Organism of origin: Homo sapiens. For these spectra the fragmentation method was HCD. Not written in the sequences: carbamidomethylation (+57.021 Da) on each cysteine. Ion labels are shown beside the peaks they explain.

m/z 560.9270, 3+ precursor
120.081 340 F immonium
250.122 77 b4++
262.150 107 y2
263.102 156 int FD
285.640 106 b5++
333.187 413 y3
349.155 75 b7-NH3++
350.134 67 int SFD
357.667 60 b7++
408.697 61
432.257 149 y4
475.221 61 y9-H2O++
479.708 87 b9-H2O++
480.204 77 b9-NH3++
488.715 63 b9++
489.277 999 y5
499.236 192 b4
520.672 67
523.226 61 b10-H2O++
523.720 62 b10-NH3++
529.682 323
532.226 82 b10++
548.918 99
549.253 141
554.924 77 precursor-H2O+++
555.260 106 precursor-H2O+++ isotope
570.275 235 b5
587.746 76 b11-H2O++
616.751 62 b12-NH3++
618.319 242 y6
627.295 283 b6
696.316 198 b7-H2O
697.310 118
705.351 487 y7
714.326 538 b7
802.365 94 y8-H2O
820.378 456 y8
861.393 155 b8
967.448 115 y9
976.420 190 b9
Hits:
  RNNNAGSFDSEGVASR [99%]
Mass error: -1.2 ppm
From protein: Protein cordon-bleu (COBL, O75128)
Protein positions: 560-575
Precursor neutral mass: 1679.759 Da
Residues whose order the peaks leave open: R1-N4, S15-R16